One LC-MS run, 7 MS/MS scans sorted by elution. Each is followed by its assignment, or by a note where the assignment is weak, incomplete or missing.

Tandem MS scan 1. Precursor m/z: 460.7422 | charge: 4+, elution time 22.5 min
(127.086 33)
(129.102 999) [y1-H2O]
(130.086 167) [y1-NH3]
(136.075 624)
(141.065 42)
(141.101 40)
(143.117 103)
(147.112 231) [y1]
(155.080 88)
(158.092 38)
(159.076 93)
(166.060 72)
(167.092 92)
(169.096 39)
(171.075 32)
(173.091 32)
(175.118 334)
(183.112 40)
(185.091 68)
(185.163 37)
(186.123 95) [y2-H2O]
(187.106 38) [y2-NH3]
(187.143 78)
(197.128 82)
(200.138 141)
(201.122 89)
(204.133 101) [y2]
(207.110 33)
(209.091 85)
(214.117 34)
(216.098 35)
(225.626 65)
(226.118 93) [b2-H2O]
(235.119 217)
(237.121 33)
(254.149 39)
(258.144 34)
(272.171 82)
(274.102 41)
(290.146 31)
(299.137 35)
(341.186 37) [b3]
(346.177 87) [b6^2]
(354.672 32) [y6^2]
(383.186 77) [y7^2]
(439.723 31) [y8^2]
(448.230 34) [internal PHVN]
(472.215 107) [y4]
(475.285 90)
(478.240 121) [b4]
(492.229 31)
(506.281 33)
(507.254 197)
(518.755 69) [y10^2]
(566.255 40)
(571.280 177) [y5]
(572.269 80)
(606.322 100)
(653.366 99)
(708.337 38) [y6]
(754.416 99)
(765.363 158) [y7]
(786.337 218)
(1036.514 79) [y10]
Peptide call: DKPHVNIGTIGHVDH[+15.9949]GK
Estimated probability: 0.70

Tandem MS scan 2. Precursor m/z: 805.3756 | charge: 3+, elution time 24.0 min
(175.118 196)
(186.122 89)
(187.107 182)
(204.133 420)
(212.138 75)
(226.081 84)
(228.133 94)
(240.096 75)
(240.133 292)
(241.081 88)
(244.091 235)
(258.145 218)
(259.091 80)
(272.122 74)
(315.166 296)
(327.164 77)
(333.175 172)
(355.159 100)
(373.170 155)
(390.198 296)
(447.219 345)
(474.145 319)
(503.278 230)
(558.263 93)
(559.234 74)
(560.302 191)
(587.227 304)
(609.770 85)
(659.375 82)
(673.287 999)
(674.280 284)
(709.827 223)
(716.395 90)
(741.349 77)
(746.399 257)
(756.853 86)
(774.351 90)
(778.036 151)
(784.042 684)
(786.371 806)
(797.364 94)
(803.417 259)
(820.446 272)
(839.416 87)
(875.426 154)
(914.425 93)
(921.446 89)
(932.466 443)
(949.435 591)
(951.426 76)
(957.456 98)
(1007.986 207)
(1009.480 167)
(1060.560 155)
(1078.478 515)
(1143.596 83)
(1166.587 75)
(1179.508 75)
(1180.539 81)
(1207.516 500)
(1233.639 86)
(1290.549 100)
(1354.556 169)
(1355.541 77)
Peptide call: unidentified

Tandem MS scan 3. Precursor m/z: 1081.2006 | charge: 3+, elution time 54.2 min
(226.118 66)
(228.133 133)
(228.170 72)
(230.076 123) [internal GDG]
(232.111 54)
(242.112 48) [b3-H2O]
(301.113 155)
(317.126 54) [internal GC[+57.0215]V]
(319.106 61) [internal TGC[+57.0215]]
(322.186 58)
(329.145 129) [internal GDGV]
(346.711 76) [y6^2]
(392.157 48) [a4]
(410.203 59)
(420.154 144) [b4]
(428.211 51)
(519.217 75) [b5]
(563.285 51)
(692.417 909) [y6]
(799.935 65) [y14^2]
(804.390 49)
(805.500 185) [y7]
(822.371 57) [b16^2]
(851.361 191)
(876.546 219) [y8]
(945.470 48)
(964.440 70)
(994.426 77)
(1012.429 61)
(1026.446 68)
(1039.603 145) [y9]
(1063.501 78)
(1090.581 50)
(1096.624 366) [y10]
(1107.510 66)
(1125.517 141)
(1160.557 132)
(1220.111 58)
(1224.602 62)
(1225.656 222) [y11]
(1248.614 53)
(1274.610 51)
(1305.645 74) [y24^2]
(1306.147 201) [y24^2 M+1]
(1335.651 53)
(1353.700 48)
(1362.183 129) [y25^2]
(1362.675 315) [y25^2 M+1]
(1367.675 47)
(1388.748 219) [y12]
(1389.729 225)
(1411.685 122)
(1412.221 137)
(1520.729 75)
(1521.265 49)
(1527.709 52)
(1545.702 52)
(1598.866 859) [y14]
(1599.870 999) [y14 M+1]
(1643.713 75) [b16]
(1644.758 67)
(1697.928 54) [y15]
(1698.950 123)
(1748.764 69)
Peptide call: TTGC[+57.0215]VLDSGDGVSH[+57.0215]TVPIYEGYALPHAVIR
Estimated probability: 0.20
Other contenders: TTGC[+57.0215]VLDSGD[+57.0215]GVSHTVPIYEGYALPHAVIR (confidence 0.10); TTGC[+57.0215]VLD[+57.0215]SGDGVSHTVPIYEGYALPHAVIR (confidence 0.10)
Too few site-determining ions to place the modification firmly.

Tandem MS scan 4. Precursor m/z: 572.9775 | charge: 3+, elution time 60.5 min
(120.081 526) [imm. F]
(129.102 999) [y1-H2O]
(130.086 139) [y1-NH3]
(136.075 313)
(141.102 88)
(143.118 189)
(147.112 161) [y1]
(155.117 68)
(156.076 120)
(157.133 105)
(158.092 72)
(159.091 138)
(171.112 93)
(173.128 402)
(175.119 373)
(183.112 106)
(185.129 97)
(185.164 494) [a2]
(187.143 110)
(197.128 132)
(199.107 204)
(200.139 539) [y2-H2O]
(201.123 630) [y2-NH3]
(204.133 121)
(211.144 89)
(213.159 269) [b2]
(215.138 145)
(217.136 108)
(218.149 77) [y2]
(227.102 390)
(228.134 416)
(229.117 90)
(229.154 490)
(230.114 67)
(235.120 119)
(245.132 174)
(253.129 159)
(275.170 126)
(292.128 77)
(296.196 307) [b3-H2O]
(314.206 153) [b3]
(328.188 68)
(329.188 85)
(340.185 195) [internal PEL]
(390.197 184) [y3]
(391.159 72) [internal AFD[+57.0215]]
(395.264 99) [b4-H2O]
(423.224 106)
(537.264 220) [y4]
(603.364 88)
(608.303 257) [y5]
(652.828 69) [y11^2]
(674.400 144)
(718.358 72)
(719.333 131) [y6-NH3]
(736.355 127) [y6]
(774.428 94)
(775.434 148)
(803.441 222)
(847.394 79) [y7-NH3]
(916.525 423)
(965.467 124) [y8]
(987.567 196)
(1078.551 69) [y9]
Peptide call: VLTVPELTQQAFD[+57.0215]AK
Estimated probability: 0.75

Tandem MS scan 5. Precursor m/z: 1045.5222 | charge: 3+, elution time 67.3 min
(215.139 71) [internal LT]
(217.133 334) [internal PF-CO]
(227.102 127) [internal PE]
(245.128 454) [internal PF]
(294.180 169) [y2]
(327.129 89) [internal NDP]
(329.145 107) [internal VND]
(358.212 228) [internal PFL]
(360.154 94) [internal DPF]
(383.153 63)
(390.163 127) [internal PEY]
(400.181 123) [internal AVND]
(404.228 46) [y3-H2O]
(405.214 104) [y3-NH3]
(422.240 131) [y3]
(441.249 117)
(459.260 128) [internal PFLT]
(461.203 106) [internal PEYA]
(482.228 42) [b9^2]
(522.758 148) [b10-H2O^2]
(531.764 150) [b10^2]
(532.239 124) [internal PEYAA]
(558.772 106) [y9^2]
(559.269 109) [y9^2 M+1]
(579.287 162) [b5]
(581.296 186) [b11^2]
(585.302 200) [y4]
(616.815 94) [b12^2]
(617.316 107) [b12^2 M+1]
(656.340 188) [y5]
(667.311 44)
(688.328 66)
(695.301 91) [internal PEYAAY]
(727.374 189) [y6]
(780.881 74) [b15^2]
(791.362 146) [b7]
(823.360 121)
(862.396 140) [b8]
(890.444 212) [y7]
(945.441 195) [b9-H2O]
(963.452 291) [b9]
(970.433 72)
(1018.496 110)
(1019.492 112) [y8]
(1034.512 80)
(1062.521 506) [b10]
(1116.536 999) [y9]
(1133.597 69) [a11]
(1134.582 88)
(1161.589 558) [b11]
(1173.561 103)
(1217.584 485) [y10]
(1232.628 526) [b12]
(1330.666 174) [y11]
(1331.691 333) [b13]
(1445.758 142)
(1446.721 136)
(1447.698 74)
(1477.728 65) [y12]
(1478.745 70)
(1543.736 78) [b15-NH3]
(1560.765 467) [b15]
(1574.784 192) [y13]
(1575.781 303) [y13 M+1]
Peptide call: AALEH[+57.0215]PDATVVAVNDPFLTPEYAAYQFK
Estimated probability: 0.45
Other contenders: AALE[+57.0215]HPDATVVAVNDPFLTPEYAAYQFK (confidence 0.20)
Too few site-determining ions to place the modification firmly.

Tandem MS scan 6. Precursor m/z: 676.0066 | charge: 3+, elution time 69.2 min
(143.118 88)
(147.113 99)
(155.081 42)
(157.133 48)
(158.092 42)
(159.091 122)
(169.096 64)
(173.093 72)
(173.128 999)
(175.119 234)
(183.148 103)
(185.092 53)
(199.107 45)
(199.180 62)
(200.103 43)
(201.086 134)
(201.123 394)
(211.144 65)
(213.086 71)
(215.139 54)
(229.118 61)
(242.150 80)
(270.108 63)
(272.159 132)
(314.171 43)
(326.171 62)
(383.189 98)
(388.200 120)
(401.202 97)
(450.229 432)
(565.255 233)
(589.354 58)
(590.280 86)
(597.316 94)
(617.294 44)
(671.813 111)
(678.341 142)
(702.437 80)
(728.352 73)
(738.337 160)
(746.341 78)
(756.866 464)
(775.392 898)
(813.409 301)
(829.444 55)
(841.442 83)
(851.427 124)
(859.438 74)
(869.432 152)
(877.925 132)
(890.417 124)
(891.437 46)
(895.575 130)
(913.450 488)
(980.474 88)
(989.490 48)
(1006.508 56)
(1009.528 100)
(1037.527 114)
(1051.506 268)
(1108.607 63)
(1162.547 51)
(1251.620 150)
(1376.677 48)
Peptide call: no reliable match

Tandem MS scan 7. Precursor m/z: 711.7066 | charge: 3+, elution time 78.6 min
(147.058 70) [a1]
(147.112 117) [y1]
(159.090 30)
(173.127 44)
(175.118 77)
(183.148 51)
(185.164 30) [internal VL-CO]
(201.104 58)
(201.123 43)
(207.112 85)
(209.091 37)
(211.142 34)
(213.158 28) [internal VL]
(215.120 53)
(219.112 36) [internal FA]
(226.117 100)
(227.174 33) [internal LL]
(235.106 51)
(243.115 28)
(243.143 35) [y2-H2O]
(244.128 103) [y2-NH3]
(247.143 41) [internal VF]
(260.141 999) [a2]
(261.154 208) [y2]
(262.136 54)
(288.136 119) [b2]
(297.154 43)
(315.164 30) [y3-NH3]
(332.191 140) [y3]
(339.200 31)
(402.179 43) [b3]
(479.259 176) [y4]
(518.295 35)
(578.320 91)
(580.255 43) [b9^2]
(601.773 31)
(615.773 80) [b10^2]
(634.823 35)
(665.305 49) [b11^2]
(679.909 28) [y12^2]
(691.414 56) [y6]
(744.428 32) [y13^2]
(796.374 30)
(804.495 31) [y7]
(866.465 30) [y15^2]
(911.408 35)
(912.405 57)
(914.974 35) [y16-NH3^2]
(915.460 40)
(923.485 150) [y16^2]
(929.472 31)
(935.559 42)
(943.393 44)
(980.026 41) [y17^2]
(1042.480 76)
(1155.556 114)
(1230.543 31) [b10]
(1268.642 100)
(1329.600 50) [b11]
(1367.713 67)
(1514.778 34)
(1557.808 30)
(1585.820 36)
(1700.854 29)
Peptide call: [+43.0058]-MLNEDELRDAVLLVFANK
Estimated probability: 0.85
Calculated monoisotopic mass: 2132.0936 Da | Mass error: +2.1 ppm | Cleavages seen: 13 of 17

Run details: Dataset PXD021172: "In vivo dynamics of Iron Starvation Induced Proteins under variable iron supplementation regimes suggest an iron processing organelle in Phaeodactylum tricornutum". Sample source (organism): Phaeodactylum tricornutum. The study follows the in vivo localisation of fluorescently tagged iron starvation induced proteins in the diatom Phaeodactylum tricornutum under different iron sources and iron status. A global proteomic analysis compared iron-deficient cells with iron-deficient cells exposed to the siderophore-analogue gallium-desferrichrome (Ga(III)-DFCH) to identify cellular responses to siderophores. Experimental condition: material: cells. Proteins were digested with trypsin. Data acquired on Q Exactive Plus.